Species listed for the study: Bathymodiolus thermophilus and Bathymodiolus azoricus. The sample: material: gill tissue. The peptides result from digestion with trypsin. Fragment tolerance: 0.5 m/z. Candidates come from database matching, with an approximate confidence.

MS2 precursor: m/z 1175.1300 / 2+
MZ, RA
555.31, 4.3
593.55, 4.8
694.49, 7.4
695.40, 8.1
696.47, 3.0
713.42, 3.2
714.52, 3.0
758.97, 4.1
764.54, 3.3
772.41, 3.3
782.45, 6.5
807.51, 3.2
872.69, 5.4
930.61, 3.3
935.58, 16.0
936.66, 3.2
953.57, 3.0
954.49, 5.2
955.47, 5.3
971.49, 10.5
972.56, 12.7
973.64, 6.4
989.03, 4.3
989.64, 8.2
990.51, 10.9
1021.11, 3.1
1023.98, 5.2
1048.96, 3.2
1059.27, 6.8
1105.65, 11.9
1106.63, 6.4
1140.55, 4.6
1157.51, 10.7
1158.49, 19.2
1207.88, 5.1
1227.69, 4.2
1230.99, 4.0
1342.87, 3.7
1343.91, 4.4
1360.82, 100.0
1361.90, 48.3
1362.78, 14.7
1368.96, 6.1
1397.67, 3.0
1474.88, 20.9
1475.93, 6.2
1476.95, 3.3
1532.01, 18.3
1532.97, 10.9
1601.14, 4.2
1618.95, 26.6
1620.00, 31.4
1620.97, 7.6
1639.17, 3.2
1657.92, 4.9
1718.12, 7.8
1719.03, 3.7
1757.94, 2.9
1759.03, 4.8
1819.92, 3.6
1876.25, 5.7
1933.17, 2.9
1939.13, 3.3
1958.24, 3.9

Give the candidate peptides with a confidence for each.
1. TMALGGTVSGNPGTGLQITSIVFK	99%

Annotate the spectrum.
y5 = 593.55, y6 +T = 694.49, y7 +I = 807.51, y8 +Q = 935.58, y10 +GL = 1105.65, y13 +PGT = 1360.82, y14 +N = 1474.88, y15 +G = 1532.01, y16 +S = 1618.95, y17 +V = 1718.12, y20 +GGT = 1933.17, y22^2+ +AL = 1059.27, b11 = 989.64, y13-18 = 1342.87, y13-17 = 1343.91, b8-18 = 713.42, b11-18 = 971.49, b11-17 = 972.56, b14-17 = 1227.69, b16-17 = 1397.67, b21-18 = 1939.13, y8 isotope = 936.66, b11-17 isotope = 973.64, y10 isotope = 1106.63, y13 isotope = 1361.90, y14 isotope = 1475.93, y15 isotope = 1532.97, y16 isotope = 1620.00, y17 isotope = 1719.03

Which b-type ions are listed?
b11.